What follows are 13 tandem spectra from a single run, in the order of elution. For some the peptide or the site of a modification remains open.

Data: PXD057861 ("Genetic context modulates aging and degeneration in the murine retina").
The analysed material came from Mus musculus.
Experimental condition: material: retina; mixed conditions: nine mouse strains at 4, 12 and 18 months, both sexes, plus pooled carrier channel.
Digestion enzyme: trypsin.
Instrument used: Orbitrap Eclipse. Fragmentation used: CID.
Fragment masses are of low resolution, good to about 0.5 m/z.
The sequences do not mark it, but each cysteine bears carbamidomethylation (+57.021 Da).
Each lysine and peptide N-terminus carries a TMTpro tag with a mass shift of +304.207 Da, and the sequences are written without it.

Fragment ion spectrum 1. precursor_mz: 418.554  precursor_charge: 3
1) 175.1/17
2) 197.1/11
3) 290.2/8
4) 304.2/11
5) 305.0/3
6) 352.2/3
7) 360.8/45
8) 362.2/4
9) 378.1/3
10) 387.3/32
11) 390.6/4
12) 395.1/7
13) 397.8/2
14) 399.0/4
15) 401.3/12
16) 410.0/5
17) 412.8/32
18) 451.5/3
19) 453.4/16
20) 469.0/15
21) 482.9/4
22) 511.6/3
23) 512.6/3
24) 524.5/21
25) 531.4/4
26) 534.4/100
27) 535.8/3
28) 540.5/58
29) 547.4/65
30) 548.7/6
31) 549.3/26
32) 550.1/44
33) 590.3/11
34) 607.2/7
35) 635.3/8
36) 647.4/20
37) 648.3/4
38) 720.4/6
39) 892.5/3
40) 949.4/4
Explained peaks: y1+ at 175.1 | y2+ at 290.2 | b4++ at 360.8 | y3+ at 387.3 | parent-H2O+++ at 412.8 | b6++ at 482.9 | b7-H2O++ at 531.4 | y4+ at 534.4 | b7++ at 540.5 | y5+ at 635.3 | b4+ at 720.4
Peptide: QADTFPDR, probability 85% or anything else, probability 15%
Chemical formula: C48[13C]7H85N13[15N]2O18
Calculated mass: 1252.6373 Da
Share of listed intensity explained: 49%
Bonds covered: 5 of 7
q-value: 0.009
Protein: Methylcrotonoyl-CoA carboxylase beta chain, mitochondrial (Mccc2, Q3ULD5)
Location: 181-188
Order not fixed by the main ion series: Q1-D3

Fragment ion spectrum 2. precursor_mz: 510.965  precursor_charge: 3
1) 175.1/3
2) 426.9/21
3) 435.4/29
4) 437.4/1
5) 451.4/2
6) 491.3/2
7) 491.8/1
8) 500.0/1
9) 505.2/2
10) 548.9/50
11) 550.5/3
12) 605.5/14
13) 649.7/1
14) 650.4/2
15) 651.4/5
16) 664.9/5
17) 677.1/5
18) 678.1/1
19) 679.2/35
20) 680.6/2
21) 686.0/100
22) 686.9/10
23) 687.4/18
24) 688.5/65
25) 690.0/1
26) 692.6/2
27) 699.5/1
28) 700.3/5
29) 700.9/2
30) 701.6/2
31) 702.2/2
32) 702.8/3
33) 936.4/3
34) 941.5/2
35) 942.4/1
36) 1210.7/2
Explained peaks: y1+ at 175.1 | b2++ at 426.9 | y3+ at 435.4 | b4++ at 548.9 | y4+ at 550.5 | b5++ at 605.5 | y5+ or b6++ at 679.2
Peptide: KDEDLFR, probability 85% or anything else, probability 15%
Chemical formula: C56[13C]14H113N13[15N]4O20
Calculated mass: 1529.8699 Da
Share of listed intensity explained: 39%
Bonds covered: 5 of 6
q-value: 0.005
Protein: Barrier-to-autointegration factor (Banf1, O54962)
Location: 54-60
Order not fixed by the main ion series: K1-D2

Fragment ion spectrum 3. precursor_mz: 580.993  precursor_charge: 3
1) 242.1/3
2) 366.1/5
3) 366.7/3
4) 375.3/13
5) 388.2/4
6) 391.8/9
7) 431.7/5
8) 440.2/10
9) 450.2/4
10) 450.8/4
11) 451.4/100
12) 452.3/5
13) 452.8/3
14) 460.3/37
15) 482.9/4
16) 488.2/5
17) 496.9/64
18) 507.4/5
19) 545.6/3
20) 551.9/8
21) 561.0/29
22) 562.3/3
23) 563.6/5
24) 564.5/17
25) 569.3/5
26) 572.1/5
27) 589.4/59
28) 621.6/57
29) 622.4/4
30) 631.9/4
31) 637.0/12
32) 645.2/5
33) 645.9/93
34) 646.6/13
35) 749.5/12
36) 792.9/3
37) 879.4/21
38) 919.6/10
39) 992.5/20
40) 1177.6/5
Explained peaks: y5++ at 440.2 | y1+ at 451.4 | y1+ iso1 at 452.3 | b9-H2O++ at 551.9 | b9++ at 561.0 | a3+ at 562.3 | y2+ at 564.5 | b10++ at 589.4 | y3+ at 621.6 | y3+ iso1 at 622.4 | b11-H2O++ at 637.0 | b11++ at 645.9 | y5+ at 879.4 | y6-NH3+ at 919.6 | b10+ at 1177.6
Peptide: LGDAGSGEEGLK, probability 90%
Chemical formula: C62[13C]14H127N15[15N]4O26
Calculated mass: 1739.9551 Da
Share of listed intensity explained: 64%
Bonds covered: 4 of 11
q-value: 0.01
Order not fixed by the main ion series: L1-G7

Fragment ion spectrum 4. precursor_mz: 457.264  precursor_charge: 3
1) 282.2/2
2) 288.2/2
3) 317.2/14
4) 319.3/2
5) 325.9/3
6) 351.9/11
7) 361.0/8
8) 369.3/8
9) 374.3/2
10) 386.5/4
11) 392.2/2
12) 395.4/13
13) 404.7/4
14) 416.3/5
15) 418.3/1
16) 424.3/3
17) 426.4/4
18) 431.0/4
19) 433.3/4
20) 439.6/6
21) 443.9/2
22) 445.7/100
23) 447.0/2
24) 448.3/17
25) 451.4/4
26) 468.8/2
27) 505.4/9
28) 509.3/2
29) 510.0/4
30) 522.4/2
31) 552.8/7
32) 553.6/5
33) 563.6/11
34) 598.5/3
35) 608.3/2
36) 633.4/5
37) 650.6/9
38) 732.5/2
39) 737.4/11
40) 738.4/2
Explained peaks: y5++ at 325.9 | b4-H2O++ at 351.9 | y6++ at 369.3 | b1+ at 392.2 | b5-H2O++ at 395.4 | y3+ at 416.3 | y7++ at 433.3 | b2+ at 505.4 | y4+ at 563.6 | b8++ at 598.5 | y5+ at 650.6 | y6+ at 737.4 | y6+ iso1 at 738.4
Peptide: SLQSSFQLR, probability 99%
Chemical formula: C54[13C]7H101N15[15N]2O18
Calculated mass: 1368.7686 Da
Share of listed intensity explained: 30%
Bonds covered: 7 of 8
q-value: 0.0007
Protein: Sarcolemmal membrane-associated protein (Slmap, Q3URD3)
Location: 649-657
Order not fixed by the main ion series: Q7-L8

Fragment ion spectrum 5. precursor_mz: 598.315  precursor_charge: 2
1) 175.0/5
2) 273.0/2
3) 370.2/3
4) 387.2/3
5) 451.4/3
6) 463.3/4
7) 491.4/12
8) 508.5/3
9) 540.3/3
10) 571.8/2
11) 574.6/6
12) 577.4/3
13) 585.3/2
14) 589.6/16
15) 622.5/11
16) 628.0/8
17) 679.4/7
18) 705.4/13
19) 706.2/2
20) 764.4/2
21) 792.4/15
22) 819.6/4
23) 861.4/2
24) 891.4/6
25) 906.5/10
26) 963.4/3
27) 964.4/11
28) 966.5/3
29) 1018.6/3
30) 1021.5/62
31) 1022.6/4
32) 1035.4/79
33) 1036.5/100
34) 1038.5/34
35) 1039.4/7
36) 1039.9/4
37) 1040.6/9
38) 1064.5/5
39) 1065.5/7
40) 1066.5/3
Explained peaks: y1+ at 175.0 | y2-NH3+ at 273.0 | y3-NH3+ at 387.2 | a1+ at 463.3 | b1+ at 491.4 | parent-H2O++ at 589.6 | b2+ at 622.5 | b3+ at 679.4 | y6+ at 705.4 | y6+ iso1 at 706.2 | b4+ at 792.4 | b5+ at 906.5 | b6+ at 1021.5 | b6+ iso1 at 1022.6
Peptide: WMGLNDR, probability 99%
Chemical formula: C46[13C]7H83N13[15N]2O14S
Calculated mass: 1194.6140 Da
Share of listed intensity explained: 34%
Bonds covered: 6 of 6
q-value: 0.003
Protein: Gamma-crystallin S (Crygs, O35486)
Location: 73-79
Order not fixed by the main ion series: none

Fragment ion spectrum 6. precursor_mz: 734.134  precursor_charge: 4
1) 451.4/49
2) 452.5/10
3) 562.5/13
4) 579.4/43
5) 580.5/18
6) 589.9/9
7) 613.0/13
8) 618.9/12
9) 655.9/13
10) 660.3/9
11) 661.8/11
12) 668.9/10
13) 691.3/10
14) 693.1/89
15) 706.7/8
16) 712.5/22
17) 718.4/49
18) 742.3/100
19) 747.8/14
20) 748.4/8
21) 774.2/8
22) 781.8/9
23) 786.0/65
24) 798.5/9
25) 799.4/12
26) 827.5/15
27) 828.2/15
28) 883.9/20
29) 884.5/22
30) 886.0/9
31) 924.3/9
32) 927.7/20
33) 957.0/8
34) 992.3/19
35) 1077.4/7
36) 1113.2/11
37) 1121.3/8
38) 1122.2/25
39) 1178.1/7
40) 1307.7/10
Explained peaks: y1+ at 451.4 | y1+ iso1 at 452.5 | y2-NH3+ at 562.5 | y2+ at 579.4 | y2+ iso1 at 580.5 | b10++ at 747.8 | b4+ at 799.4 | b11++ at 827.5 | b12++ at 883.9 | b13++ at 927.7 | b14++ at 992.3 | b18++ at 1178.1
Peptide: FVFTPHMEAECLSESTALQK, probability 95%
Chemical formula: C118[13C]14H207N27[15N]4O39S2
Calculated mass: 2932.4960 Da
Share of listed intensity explained: 29%
Bonds covered: 8 of 19
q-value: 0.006
Protein: Fatty acid synthase (Fasn, P19096)
Location: 1118-1137
Order not fixed by the main ion series: F1-T4, P5-E10, S15-L18

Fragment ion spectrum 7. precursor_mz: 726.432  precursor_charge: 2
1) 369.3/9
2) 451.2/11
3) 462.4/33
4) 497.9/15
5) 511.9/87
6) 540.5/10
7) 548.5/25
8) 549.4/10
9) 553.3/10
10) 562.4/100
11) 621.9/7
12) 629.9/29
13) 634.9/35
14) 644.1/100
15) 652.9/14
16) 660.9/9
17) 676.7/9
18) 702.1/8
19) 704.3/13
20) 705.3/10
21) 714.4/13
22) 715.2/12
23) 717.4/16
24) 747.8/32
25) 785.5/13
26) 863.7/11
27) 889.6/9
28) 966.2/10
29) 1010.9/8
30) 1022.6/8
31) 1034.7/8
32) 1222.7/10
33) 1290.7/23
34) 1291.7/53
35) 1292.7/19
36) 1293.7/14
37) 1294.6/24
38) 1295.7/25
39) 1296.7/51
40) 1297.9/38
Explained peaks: no ion series assigned
Peptide: no confident match

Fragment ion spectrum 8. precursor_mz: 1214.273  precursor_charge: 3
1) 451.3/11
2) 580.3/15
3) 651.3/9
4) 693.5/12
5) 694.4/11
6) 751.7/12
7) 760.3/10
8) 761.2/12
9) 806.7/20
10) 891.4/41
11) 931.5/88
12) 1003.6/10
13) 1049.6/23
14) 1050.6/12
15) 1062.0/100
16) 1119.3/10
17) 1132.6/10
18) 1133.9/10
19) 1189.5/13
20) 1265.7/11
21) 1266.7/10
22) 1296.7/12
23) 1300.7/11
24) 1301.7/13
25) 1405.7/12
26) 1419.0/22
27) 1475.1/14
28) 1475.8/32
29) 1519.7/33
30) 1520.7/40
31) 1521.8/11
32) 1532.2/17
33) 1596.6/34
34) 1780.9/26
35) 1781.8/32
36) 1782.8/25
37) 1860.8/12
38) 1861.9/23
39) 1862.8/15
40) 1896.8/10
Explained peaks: y1+ at 451.3 | y2+ at 580.3 | y3+ at 693.5 | b11++ at 760.3 | y4+ at 806.7 | y12++ at 891.4 | b6+ at 1003.6 | y6+ at 1049.6 | y6+ iso1 at 1050.6 | b7+ at 1132.6 | y8+ at 1265.7 | y8+ iso1 at 1266.7 | b20++ at 1296.7 | b9-H2O+ at 1300.7 | b10+ at 1405.7 | b23++ at 1475.1 | b11+ at 1519.7 | y12+ at 1780.9 | y12+ iso1 at 1781.8 | b14+ at 1860.8
Peptide: YLHTALESVSNPEDPECESEGWLLEK, probability 90%
Chemical formula: C148[13C]14H248N34[15N]4O54S
Calculated mass: 3639.7900 Da
Share of listed intensity explained: 40%
Bonds covered: 11 of 25
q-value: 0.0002
Protein: Peripherin-2 (Prph2, P15499)
Location: 285-310
Order not fixed by the main ion series: Y1-L6, S8-S10, P12-D14, P15-E18, S19-E20, G21-W22

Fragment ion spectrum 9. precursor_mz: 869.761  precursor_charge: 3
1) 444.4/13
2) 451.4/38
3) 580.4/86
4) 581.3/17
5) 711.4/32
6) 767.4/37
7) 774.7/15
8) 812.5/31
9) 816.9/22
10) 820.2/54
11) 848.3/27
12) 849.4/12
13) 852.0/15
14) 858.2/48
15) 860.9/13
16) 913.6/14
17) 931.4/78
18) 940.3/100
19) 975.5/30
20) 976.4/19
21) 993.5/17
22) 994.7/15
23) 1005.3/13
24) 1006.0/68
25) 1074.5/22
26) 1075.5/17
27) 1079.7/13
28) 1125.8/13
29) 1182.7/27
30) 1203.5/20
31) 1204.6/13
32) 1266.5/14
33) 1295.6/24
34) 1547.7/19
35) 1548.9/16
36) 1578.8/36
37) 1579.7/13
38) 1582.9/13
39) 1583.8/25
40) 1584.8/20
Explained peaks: no ion series assigned
Peptide: unidentified

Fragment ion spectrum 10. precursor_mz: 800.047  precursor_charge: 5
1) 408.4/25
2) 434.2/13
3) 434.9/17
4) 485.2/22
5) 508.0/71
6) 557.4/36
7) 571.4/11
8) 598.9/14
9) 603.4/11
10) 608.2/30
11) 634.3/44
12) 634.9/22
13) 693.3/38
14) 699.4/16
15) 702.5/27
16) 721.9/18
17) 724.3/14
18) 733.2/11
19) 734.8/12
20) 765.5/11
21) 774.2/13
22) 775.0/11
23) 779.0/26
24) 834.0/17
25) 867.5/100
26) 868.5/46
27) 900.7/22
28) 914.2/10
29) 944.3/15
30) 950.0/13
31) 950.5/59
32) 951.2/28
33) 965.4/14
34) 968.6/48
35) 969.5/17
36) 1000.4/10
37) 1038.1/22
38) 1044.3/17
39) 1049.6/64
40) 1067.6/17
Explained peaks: b7++ at 508.0 | b8++ at 557.4 | y5+ at 571.4 | b3+ at 603.4 | y6+ at 699.4 | b4+ at 702.5 | y8+ at 867.5 | y8+ iso1 at 868.5 | y18++ at 900.7 | y19++ at 944.3 | y9-H2O+ or b16++ at 950.5 | y9+ at 968.6 | y9+ iso1 at 969.5 | y20++ at 1000.4 | y10+ at 1067.6
Peptide: AQVVLQAVTAVQTANTPLSGTTVSESAVTPAQSPVLR, probability 90%
Chemical formula: C167[13C]7H296N46[15N]2O58
Calculated mass: 3995.1864 Da
Share of listed intensity explained: 49%
Bonds covered: 12 of 36
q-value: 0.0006
Protein: Polypyrimidine tract-binding protein 2 (Ptbp2, Q91Z31)
Location: 146-182
Order not fixed by the main ion series: A1-V3, L5-A7, T9-P17, G20-A27, P30-A31, S33-R37

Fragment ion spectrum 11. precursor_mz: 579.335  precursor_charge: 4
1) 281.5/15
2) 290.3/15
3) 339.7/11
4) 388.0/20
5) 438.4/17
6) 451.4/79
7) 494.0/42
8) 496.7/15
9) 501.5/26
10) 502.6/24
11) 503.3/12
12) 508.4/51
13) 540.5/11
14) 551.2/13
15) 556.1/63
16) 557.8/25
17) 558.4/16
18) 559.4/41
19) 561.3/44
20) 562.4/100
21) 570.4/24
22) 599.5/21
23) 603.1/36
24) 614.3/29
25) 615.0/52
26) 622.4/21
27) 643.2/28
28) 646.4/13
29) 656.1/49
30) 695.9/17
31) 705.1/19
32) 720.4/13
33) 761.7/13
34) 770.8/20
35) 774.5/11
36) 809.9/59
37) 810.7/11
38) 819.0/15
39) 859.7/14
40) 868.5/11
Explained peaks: y2++ at 290.3 | y3++ at 339.7 | y1+ at 451.4 | y7++ at 556.1 | b7++ at 559.4 | y2-H2O+ at 561.3 | y8++ at 599.5 | b8++ at 603.1 | b9-H2O++ at 622.4 | b3+ at 646.4 | y9++ at 656.1 | b10-H2O++ at 695.9 | b10++ at 705.1 | y10++ at 720.4 | b11++ at 761.7 | y11++ at 770.8 | b4+ at 774.5 | b12-H2O++ at 809.9 | b12++ at 819.0 | b13-H2O++ at 859.7 | b13++ at 868.5
Peptide: DLLQTELSGFLDVQK, probability 99%
Chemical formula: C92[13C]14H174N20[15N]4O32
Calculated mass: 2313.3077 Da
Share of listed intensity explained: 52%
Bonds covered: 11 of 14
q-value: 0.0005
Protein: Protein S100-A1 (S100a1, P56565)
Location: 36-50
Order not fixed by the main ion series: D1-L3, G9-F10

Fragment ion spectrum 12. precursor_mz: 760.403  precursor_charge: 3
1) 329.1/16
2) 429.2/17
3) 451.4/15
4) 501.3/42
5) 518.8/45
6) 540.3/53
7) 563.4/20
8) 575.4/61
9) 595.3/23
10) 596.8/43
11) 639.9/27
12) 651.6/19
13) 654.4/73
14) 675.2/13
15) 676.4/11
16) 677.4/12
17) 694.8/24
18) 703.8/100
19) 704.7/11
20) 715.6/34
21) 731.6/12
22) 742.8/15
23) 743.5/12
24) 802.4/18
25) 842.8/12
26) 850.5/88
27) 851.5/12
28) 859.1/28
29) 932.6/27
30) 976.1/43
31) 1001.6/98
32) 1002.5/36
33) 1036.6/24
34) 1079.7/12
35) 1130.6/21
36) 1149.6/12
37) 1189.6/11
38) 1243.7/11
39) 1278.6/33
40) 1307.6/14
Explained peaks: y3+ at 329.1 | y9++ at 501.3 | b6++ at 518.8 | y5+ at 563.4 | b7++ at 575.4 | b8++ at 639.9 | y12++ at 715.6 | b11++ at 802.4 | b5+ at 850.5 | b5+ iso1 at 851.5 | b12++ at 859.1 | b13++ at 932.6 | b14++ at 976.1 | y9+ at 1001.6 | y9+ iso1 at 1002.5 | b6+ at 1036.6 | y10+ at 1130.6 | b7+ at 1149.6 | y11+ at 1243.7 | b8+ at 1278.6
Peptide: SDETIWLEPEVLFSGPR, probability 90%
Chemical formula: C98[13C]7H160N22[15N]2O32
Calculated mass: 2278.1806 Da
Share of listed intensity explained: 58%
Bonds covered: 8 of 16
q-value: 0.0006
Protein: Retinoid isomerohydrolase (Rpe65, Q91ZQ5)
Location: 397-413
Order not fixed by the main ion series: S1-I5, P9-V11, G15-R17

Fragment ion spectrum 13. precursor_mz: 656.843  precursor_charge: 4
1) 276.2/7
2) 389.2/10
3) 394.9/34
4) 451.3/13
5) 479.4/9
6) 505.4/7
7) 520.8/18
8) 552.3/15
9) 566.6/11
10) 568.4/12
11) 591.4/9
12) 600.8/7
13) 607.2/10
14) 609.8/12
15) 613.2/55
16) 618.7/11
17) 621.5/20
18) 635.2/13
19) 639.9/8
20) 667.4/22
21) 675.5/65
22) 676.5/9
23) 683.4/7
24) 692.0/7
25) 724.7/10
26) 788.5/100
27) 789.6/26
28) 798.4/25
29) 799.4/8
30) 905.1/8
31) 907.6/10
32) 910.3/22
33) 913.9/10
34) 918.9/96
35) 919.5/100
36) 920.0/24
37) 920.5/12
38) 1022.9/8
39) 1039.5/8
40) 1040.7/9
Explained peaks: y2+ at 276.2 | y3+ at 389.2 | b5++ at 394.9 | b2+ at 505.4 | y4+ at 552.3 | y5+ at 667.4 | b4+ at 675.5 | b4+ iso1 at 676.5 | b5+ at 788.5 | b5+ iso1 at 789.6 | y6+ at 798.4 | y6+ iso1 at 799.4 | b14-H2O++ at 905.1 | b14++ at 913.9 | y15++ at 918.9
Peptide: AELGIPLEEVDLNEMDYLTR, probability 99%
Chemical formula: C109[13C]7H187N25[15N]2O39S
Calculated mass: 2623.3376 Da
Share of listed intensity explained: 51%
Bonds covered: 8 of 19
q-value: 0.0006
Protein: Isopentenyl-diphosphate Delta-isomerase 1 (Idi1, P58044)
Location: 114-133
Order not fixed by the main ion series: A1-E2, L3-G4, P6-E14, T19-R20